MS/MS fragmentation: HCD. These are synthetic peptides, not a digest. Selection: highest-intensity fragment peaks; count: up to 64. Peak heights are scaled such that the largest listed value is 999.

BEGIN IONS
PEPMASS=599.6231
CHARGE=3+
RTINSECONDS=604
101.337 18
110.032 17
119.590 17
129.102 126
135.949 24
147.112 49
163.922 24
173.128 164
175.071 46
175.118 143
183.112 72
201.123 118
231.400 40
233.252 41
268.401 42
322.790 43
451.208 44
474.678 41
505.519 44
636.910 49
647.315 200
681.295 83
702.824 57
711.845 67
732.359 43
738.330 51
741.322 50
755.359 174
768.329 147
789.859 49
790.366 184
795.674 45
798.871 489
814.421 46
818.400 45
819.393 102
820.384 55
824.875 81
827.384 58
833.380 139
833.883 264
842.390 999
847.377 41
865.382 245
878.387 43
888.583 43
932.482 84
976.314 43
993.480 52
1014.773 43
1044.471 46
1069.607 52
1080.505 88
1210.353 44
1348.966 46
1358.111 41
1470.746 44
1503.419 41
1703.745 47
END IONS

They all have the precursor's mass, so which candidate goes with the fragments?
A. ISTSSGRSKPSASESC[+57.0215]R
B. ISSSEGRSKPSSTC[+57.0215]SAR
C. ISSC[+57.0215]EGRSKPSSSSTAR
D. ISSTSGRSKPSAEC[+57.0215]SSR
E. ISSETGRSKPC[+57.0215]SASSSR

ISSSEGRSKPSSTC[+57.0215]SAR (B). Count the b and y ions that match: 4 for A, 13 for B, 6 for C, 5 for D and 6 for E.

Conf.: firm
Ions assigned:
y1+ +R 175.118
y6+ 681.295
y7+ +S 768.329
y8+ +P 865.382
y9+ +K 993.480
y10+ +S 1080.505
y12++ +GR 647.315
y13++ +E 711.845
y14++ +S 755.359
y15++ +S 798.871
y16++ +S 842.390
b2+ +IS 201.123
b9+ 932.482
y8-H2O+ 847.377
y13-H2O++ 702.824
y15-H2O++ 789.859
y15-NH3++ 790.366
y16-H2O++ 833.380
y16-NH3++ 833.883
b2-H2O+ 183.112
a2+ 173.128
SS internal 175.071